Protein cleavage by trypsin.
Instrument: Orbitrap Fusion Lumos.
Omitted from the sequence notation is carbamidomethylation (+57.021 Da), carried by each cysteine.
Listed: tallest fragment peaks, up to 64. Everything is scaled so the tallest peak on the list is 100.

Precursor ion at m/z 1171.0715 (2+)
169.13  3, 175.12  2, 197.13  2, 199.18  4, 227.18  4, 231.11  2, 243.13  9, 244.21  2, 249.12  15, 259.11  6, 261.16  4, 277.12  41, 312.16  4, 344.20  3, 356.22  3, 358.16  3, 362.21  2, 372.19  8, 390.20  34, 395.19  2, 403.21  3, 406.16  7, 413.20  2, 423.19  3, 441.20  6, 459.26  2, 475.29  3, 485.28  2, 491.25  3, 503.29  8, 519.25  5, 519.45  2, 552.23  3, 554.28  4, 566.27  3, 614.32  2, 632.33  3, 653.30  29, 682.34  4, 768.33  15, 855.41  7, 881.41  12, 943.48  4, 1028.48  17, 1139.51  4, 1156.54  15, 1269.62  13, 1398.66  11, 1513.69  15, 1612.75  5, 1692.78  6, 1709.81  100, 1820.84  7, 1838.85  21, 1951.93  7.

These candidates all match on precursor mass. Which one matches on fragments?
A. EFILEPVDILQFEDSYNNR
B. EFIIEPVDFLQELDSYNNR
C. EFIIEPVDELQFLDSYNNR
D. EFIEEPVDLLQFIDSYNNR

Answer: C
b and y ions that find a matching peak: 17 for A, 18 for B, 21 for C and 13 for D.

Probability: 99%
Interpreted peaks: 1709.81 -> y14, 277.12 -> b2, 390.20 -> b3, 653.30 -> y5, 1838.85 -> y15, 1028.48 -> y8, 1156.54 -> y9, 249.12 -> a2, 1513.69 -> y12, 768.33 -> y6, 1269.62 -> y10, 881.41 -> y7, 1398.66 -> y11, 243.13 -> int(IE), 503.29 -> b4, 372.19 -> b3-18, 1951.93 -> y16, 855.41 -> y14^2+, 1820.84 -> y15-18, 441.20 -> int(EPVD), 259.11 -> b2-18, 1692.78 -> y14-17, 1612.75 -> y13, 682.34 -> int(PVDELQ), 199.18 -> int(II-28), 261.16 -> int(FI), 312.16 -> int(PVD), 1139.51 -> y9-17, 943.48 -> b8, 554.28 -> int(PVDEL), 227.18 -> int(II), 632.33 -> b5, 169.13 -> int(PV-28), 566.27 -> y4, 358.16 -> int(DEL), 403.21 -> y3, 356.22 -> int(IIE), 475.29 -> a4, 485.28 -> b4-18, 197.13 -> int(PV), 614.32 -> b5-18, 175.12 -> y1, 362.21 -> a3